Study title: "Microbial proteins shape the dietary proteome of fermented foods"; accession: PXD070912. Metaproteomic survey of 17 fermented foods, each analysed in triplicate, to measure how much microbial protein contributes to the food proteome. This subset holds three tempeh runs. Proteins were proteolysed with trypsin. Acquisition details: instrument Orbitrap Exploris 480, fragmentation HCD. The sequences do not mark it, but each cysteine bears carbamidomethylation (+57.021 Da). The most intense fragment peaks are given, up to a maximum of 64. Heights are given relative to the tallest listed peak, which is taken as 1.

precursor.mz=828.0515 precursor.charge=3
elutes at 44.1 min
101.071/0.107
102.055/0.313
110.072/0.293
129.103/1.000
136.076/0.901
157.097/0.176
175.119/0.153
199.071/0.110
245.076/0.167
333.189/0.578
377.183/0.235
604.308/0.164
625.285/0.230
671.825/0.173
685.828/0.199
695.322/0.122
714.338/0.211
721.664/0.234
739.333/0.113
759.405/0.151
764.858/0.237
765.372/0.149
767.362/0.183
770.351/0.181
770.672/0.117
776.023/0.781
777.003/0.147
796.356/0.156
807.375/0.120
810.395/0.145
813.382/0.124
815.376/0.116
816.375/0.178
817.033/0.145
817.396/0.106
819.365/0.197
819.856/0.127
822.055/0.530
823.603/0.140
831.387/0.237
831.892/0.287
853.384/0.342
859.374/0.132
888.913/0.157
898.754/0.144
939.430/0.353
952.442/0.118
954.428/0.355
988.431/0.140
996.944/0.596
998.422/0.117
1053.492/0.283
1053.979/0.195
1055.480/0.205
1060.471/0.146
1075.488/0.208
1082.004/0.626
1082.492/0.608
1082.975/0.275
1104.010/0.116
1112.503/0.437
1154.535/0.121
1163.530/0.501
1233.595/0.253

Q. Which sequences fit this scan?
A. GVYGIDTDRQQHGTTGGYAGDTGR 99%

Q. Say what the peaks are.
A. 101.071 -> immonium Q | 110.072 -> immonium H | 129.103 -> a2 | 136.076 -> immonium Y | 157.097 -> b2 | 175.119 -> y1 | 333.189 -> y3 | 377.183 -> b4 | 625.285 -> y13++ | 685.828 -> b12++ | 714.338 -> b13++ | 721.664 -> y21+++ | 739.333 -> y7 | 764.858 -> b14++ | 776.023 -> y22+++ | 796.356 -> y8 | 815.376 -> b15++ | 822.055 -> parent-H2O+++ | 831.387 -> y16++ | 831.892 -> y16++ isotope | 853.384 -> y9 | 888.913 -> y17++ | 939.430 -> y18++ | 954.428 -> y10 | 988.431 -> y19-NH3++ | 996.944 -> y19++ | 1053.492 -> y20++ | 1055.480 -> y11 | 1075.488 -> b21++ | 1082.004 -> y21++ | 1112.503 -> y12 | 1154.535 -> b23++ | 1163.530 -> y22++ | 1233.595 -> b11